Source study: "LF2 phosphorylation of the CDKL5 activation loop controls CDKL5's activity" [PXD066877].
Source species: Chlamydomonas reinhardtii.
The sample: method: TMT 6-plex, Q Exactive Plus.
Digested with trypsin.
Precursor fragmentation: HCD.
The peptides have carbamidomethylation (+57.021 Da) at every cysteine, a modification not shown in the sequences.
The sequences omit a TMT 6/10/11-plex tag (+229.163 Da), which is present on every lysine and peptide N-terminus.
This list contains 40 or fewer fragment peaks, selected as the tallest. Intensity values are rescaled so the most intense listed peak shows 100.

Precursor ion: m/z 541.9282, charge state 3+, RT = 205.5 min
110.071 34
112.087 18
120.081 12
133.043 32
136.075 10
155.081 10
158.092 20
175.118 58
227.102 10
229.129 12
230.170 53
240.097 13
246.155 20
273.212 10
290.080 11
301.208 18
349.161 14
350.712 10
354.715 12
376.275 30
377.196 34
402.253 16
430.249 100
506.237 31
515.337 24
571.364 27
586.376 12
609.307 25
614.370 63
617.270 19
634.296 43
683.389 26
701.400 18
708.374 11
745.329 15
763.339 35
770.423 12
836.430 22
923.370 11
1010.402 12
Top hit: AELASCEQEMAR (high, 99%)
PTMs: only the fixed ones; Formula: C62[13C]4H111N18[15N]O24S2; Monoisotopic mass: 1622.7595 Da; Mass error: +2.0 ppm; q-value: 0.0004; Measured neutral mass: 1622.763 Da; Residues whose order the peaks leave open: L3-A4
Explained peaks: immonium R-NH3 at 112.087, immonium C(cam) at 133.043, y1-NH3 at 158.092, y1 at 175.118, y2-NH3 at 229.129, cleaved tag at 230.170, y2 at 246.155, a1 at 273.212, internal CE at 290.080, b1 at 301.208, y3 at 377.196, a2 at 402.253, b2 at 430.249, y4 at 506.237, a3 at 515.337, a4 at 586.376, b4 at 614.370, y5-NH3 at 617.270, y5 at 634.296, b5-H2O at 683.389, b5 at 701.400, y6-H2O at 745.329, y6 at 763.339, y7 at 923.370, y8 at 1010.402